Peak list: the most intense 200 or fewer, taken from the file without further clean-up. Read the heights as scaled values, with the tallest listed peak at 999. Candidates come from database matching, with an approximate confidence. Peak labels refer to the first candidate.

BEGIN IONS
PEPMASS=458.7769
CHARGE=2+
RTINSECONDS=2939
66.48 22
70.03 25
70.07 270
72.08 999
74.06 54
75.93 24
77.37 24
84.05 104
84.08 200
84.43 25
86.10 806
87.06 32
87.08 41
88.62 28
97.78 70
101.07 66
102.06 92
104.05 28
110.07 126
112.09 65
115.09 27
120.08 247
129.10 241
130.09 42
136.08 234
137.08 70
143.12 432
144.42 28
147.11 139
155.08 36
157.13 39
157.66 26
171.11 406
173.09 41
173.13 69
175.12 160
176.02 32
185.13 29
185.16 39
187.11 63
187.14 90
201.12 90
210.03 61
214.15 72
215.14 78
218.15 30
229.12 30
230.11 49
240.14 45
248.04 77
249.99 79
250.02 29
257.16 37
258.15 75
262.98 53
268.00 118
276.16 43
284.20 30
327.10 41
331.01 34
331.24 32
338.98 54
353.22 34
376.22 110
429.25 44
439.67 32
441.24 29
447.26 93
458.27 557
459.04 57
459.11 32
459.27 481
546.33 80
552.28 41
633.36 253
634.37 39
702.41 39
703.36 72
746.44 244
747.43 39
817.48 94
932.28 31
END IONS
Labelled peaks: y(1) +K at 147.11, y(3) +TQ at 376.22, y(4) +A at 447.26, y(5) +V at 546.33, y(6) +S at 633.36, y(7) +L at 746.44, y(8) +A at 817.48, b(2) +VA at 171.11, b(3) +L at 284.20, y(1)-H2O at 129.10, y(1)-NH3 at 130.09, y(2)-H2O at 257.16, y(2)-NH3 at 258.15, y(4)-H2O at 429.25, b(4)-H2O at 353.22, a(2) at 143.12, AT-H2O internal at 155.08, AL-CO internal at 157.13, AT internal at 173.09, LS-CO internal at 173.13, AL internal at 185.13, SV internal at 187.11, LS internal at 201.12, TQ internal at 230.11, imm(V) at 72.08, imm(T) at 74.06, imm(Q-NH3) at 84.05, imm(K-NH3) at 84.08, imm(L/I) at 86.10, imm(Q) at 101.07, y(6) 13C at 634.37
Candidate: VALSVATQK (prob. 99%)
Modifications: none; Elemental formula: C40H73N11O13; Explained intensity: 55%; Protein match: Centriolar coiled-coil protein of 110 kDa (Ccp110, Q7TSH4); Protein positions: 901-909; Order not shown by the fragments: T7-Q8

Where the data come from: The analysed material came from Mus musculus. Sample conditions: material: embryonic stem cells; genotype: Usp7 knockout; treatment: anti-USP7 immunoprecipitation; extract: USP7 immunoprecipitate. enzyme=trypsin. The mass spectrometer used for acquisition was Q Exactive Plus.